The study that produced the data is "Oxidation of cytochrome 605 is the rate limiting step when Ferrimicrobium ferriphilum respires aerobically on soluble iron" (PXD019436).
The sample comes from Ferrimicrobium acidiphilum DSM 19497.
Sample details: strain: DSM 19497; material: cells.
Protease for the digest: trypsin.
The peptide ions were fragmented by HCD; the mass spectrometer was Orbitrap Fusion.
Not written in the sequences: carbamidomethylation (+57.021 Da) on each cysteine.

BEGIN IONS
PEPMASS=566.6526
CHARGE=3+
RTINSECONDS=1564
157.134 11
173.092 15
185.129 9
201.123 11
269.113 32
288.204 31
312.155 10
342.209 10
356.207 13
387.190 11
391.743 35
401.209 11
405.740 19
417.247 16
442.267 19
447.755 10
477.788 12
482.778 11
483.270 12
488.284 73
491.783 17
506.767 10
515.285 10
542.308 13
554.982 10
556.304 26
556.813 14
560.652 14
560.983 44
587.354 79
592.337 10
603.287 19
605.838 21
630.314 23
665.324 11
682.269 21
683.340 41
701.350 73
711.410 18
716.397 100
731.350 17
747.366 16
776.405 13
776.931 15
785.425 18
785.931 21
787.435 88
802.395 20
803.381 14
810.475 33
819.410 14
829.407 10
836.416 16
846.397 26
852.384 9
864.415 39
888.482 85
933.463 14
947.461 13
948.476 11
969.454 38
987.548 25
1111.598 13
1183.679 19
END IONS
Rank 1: KEEKPVVTAEVAELR (firm, 99%)
Modified residues: none | Matched intensity: 56% | Bond coverage: 11 of 14 | Source protein: Vitamin B12-dependent ribonucleotide reductase (nrdJ, A0A0D8FYV7) | Location: 691-705 | Observed mass: 1696.936 Da | Order taken from the database: P5-V6, L14-R15
Peak labels: y6+ (716.397); y7+ (787.435); y8+ (888.482); y5+ (587.354); y4+ (488.284); parent-NH3+++ (560.983); b7+ (810.475); y2+ (288.204); b10++ (556.304); y9+ (987.548); y14++ iso1 (785.931); b11++ (605.838); b7++ (405.740); y11+ (1183.679); y14++ (785.425); b6+ (711.410); b9++ (491.783); y3+ (417.247); internal TA (173.092); parent-H2O+++ (560.652); b6++ (356.207); b10+ (1111.598); b9-NH3++ (483.270); internal VT (201.123); b9-H2O++ (482.778); b3+ (387.190); y11++ (592.337); b4+ (515.285); b8-NH3++ (447.755)